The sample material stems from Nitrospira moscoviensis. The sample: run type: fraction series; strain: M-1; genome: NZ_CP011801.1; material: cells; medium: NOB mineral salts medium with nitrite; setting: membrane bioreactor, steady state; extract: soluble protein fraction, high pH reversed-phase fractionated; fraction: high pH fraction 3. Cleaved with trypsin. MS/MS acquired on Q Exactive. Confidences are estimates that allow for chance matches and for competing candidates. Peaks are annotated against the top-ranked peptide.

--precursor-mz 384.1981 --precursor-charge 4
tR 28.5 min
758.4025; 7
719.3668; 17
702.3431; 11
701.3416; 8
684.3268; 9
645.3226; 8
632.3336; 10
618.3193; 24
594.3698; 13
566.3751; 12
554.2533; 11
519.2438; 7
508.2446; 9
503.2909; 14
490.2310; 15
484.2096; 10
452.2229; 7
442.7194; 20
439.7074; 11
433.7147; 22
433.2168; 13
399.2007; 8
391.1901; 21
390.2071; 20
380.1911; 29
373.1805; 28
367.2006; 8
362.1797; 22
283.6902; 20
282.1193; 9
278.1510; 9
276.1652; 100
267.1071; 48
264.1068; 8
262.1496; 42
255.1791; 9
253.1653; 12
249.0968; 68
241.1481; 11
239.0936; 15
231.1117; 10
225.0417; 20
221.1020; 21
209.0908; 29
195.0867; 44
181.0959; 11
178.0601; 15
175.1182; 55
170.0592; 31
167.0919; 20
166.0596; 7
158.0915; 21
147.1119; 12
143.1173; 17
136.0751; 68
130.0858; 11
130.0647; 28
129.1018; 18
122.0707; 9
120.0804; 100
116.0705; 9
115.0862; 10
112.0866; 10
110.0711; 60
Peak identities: 175.1182 y1 +R, 262.1496 y2 +S, 390.2071 y3 +Q, 519.2438 y4 +E, 632.3336 y5 +I, 719.3668 y6 +S, 267.1071 b2 +EH, 380.1911 b3 +L, 508.2446 b5 +AG, 158.0915 y1-NH3, 373.1805 y3-NH3, 702.3431 y6-NH3, 249.0968 b2-H2O, 362.1797 b3-H2O, 433.2168 b4-H2O, 399.2007 b8-H2O^2, 442.7194 b9-H2O^2, 264.1068 int. GHS-H2O, 282.1193 int. GHS, 110.0711 imm(H), 112.0866 imm(R-NH3)
Best candidate: EHLAGLGHSIEQSR
Conf.: 99%
Lower-ranked matches: none
Chemical formula: C64H104N22O22
Calculated mass: 1532.7696 Da
Backbone bonds with an ion: 9 of 13
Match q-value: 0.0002
Protein: Chromosome partition protein Smc (smc, A0A0K2G869)
Residues: 869-882
Observed mass: 1532.763 Da